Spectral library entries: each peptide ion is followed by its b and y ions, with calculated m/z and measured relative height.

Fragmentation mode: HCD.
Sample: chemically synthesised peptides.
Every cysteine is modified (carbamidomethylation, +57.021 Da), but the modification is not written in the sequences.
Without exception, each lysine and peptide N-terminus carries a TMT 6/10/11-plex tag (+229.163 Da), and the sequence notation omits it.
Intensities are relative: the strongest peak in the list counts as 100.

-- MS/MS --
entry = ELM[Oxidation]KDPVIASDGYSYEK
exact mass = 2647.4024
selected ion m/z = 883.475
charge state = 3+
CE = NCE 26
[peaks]
359.21:4 (b1)
376.28:12 (y1)
472.30:2 (b2)
488.80:1 (b4 2+)
505.32:8 (y2)
546.31:100 (b5 2+)
594.84:2 (b6 2+)
644.37:22 (b7 2+)
668.38:9 (y3)
700.91:23 (b8 2+)
736.43:17 (b9 2+)
755.41:16 (y4)
779.40:2 (y12 2+)
779.95:7 (b10 2+)
837.46:25 (b11 2+)
865.97:7 (b12 2+)
918.48:4 (y5)
947.51:8 (b13 2+)
975.50:23 (y6)
991.02:5 (b14 2+)
1072.55:2 (b15 2+)
1089.06:1 (y15 2+)
1090.53:5 (y7)
1137.07:4 (b16 2+)
1145.61:3 (y16 2+)
1177.56:11 (y8)
1248.59:14 (y9)
1361.68:8 (y10)
1557.80:23 (y12)

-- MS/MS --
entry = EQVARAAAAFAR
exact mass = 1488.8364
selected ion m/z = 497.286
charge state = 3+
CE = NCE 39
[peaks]
175.12:90 (y1)
246.16:9 (y2)
359.21:22 (b1)
393.22:14 (y3)
407.24:32 (b5 2+)
417.24:5 (y8 2+)
442.76:3 (b6 2+)
452.76:6 (y9 2+)
464.26:28 (y4)
478.28:12 (b7 2+)
487.27:68 (b2)
502.29:7 (y10 2+)
513.80:46 (b8 2+)
549.32:100 (b9 2+)
566.32:30 (y11 2+)
586.34:44 (b3)
606.34:41 (y6)
622.85:60 (b10 2+)
657.38:19 (b4)
658.37:28 (b11 2+)
677.37:52 (y7)
1097.63:4 (b9)
1131.64:1 (y11)

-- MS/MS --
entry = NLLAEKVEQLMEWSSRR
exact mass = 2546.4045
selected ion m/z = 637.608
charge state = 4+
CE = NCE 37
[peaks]
166.11:1 (y2 2+)
175.12:41 (y1)
209.63:3 (y3 2+)
253.15:5 (y4 2+)
331.22:1 (y2)
344.21:17 (b1)
346.19:59 (y5 2+)
410.71:9 (y6 2+)
418.25:4 (y3)
457.30:32 (b2)
476.23:12 (y7 2+)
505.28:14 (y4)
532.77:7 (y8 2+)
564.36:63 (b6 2+)
570.38:22 (b3)
593.32:16 (y12 3+)
596.80:17 (y9 2+)
613.90:45 (b7 2+)
636.34:5 (y13 3+)
641.42:14 (b4)
660.02:9 (y14 3+)
661.32:7 (y10 2+)
678.42:70 (b8 2+)
691.36:16 (y5)
697.71:12 (y15 3+)
710.85:7 (y11 2+)
735.41:16 (y16 3+)
742.45:100 (b9 2+)
770.46:13 (b5)
791.77:46 (b16 3+)
798.99:50 (b10 2+)
820.41:14 (y6)
864.51:18 (b11 2+)
889.48:4 (y12 2+)
929.03:36 (b12 2+)
951.45:8 (y7)
954.00:3 (y13 2+)
989.52:7 (y14 2+)
1046.06:3 (y15 2+)
1064.53:1 (y8)
1102.61:4 (y16 2+)
1109.10:8 (b15 2+)
1192.59:1 (y9)
1321.63:1 (y10)

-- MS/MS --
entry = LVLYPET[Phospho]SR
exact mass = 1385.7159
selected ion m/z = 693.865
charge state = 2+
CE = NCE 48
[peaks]
175.12:39 (y1)
262.15:29 (y2)
343.25:100 (b1)
442.32:96 (b2)
473.21:2 (y7 2+)
555.41:60 (b3)
718.47:11 (b4)

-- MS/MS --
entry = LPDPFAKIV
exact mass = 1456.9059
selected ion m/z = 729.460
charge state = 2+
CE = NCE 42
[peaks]
231.17:12 (y2)
343.25:100 (b1)
440.31:3 (b2)
452.30:3 (y6 2+)
555.33:74 (b3)
588.43:22 (y3)
614.38:8 (b7 2+)
659.47:22 (y4)
799.46:4 (b5)
806.53:8 (y5)
870.49:3 (b6)
903.59:69 (y6)
1018.61:3 (y7)
1115.67:21 (y8)

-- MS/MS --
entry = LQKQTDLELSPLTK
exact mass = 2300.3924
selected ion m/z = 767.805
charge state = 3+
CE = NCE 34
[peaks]
343.25:7 (b1)
344.23:10 (y4 2+)
376.28:16 (y1)
387.75:2 (y5 2+)
414.79:5 (b3 2+)
471.31:4 (b2)
477.32:24 (y2)
478.82:7 (b4 2+)
529.34:9 (b5 2+)
586.86:100 (b6 2+)
590.41:10 (y3)
643.40:19 (b7 2+)
687.46:67 (y4)
707.92:83 (b8 2+)
764.46:40 (b9 2+)
774.49:32 (y5)
807.98:42 (b10 2+)
828.57:1 (b3)
887.58:10 (y6)
913.05:2 (b12 2+)
916.05:2 (y12 2+)
956.63:1 (b4)
980.08:4 (y13 2+)
1016.62:5 (y7)
1129.70:8 (y8)
1172.70:2 (b6)
1244.73:1 (y9)
1414.83:1 (b8)

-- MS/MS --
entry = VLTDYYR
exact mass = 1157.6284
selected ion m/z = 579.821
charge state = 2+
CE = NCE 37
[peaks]
175.12:58 (y1)
329.24:27 (b1)
338.18:5 (y2)
442.32:13 (b2)
501.25:66 (y3)
543.37:9 (b3)
616.27:3 (y4)
658.40:100 (b4)
717.32:7 (y5)
821.46:20 (b5)
830.40:16 (y6)

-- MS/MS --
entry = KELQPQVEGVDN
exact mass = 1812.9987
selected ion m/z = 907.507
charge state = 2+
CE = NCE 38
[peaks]
133.06:2 (y1)
248.09:6 (y2)
587.43:18 (b1)
591.87:100 (b6 2+)
641.40:23 (b7 2+)
705.92:19 (b8 2+)
716.47:25 (b2)
734.43:18 (b9 2+)
783.97:1 (b10 2+)
829.55:21 (b3)
841.48:2 (b11 2+)
857.40:1 (y8)
957.61:49 (b4)
1182.72:8 (b6)
1281.79:2 (b7)
1410.84:1 (b8)

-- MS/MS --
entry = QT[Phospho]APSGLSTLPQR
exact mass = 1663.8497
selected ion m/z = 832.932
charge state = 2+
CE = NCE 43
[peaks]
175.12:80 (y1)
303.18:5 (y2)
358.23:100 (b1)
400.23:74 (y3)
513.31:30 (y4)
614.36:7 (y5)
701.39:13 (y6)
814.48:5 (y7)
871.50:9 (y8)
958.53:6 (y9)
1055.58:52 (y10)
1126.62:29 (y11)

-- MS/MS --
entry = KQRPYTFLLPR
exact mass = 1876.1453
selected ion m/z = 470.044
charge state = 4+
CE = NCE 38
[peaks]
175.12:100 (y1)
272.17:76 (y2)
291.20:10 (b3 3+)
294.22:42 (b1 2+)
323.21:2 (y5 2+)
358.25:29 (b2 2+)
377.91:6 (b5 3+)
385.26:58 (y3)
411.59:19 (b6 3+)
436.30:11 (b3 2+)
460.61:37 (b7 3+)
484.82:4 (b4 2+)
498.34:81 (y4)
536.00:4 (b9 3+)
566.36:4 (b5 2+)
568.35:12 (b10 3+)
616.88:29 (b6 2+)
645.41:42 (y5)
645.87:7 (y10 2+)
690.41:58 (b7 2+)
746.46:39 (y6)
746.96:28 (b8 2+)
803.50:4 (b9 2+)
909.52:10 (y7)
1006.57:20 (y8)

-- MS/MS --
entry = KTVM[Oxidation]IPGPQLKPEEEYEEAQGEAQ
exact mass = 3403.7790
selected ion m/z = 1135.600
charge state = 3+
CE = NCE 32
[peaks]
147.08:52 (y1)
218.11:58 (y2)
294.22:2 (b1 2+)
344.74:2 (b2 2+)
347.16:4 (y3)
394.28:8 (b3 2+)
404.18:15 (y4)
467.79:39 (b4 2+)
524.34:60 (b5 2+)
532.24:16 (y5)
572.86:4 (b6 2+)
587.43:12 (b1)
601.37:18 (b7 2+)
603.27:9 (y6)
688.48:5 (b2)
713.93:15 (b9 2+)
732.32:2 (y7)
770.47:11 (b10 2+)
787.54:10 (b3)
934.58:20 (b4)
949.10:100 (b11 2+)
1047.66:40 (b5)
1062.15:8 (b13 2+)
1126.67:5 (b14 2+)
1179.57:5 (y19 2+)
1191.19:11 (b15 2+)
1201.74:7 (b7)
1272.72:6 (b16 2+)
1337.24:7 (b17 2+)
1401.76:11 (b18 2+)
1437.28:8 (b19 2+)
1501.31:3 (b20 2+)
1508.60:2 (y13)
1529.82:1 (b21 2+)
1539.93:2 (b10)
1594.34:2 (b22 2+)

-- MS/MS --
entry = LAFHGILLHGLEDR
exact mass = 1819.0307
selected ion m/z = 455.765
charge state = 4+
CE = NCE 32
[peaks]
175.12:30 (y1)
290.15:19 (y2)
343.25:12 (b1)
349.71:27 (b4 2+)
363.68:48 (y6 2+)
378.22:100 (b5 2+)
411.26:13 (b9 3+)
414.29:51 (b2)
419.19:20 (y3)
420.22:8 (y7 2+)
420.57:19 (y11 3+)
430.26:13 (b10 3+)
434.77:79 (b6 2+)
476.76:9 (y8 2+)
491.31:70 (b7 2+)
510.97:2 (b12 3+)
532.27:15 (y4)
547.85:14 (b8 2+)
549.31:3 (b13 3+)
561.36:63 (b3)
561.82:21 (y10 2+)
589.29:84 (y5)
630.35:5 (y11 2+)
644.89:2 (b10 2+)
698.42:2 (b4)
726.35:21 (y6)
755.44:3 (b5)
839.44:7 (y7)
868.52:1 (b6)
952.52:4 (y8)
981.61:1 (b7)
1122.63:1 (y10)

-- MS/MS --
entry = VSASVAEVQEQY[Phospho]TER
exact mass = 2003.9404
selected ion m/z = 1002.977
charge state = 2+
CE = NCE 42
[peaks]
175.12:100 (y1)
304.16:18 (y2)
329.24:89 (b1)
405.21:14 (y3)
416.27:81 (b2)
487.31:55 (b3)
574.34:88 (b4)
648.24:8 (y4)
673.41:49 (b5)
744.45:53 (b6)
776.30:19 (y5)
873.49:68 (b7)
972.56:18 (b8)
1100.61:6 (b9)
1132.47:15 (y8)
1332.55:8 (y10)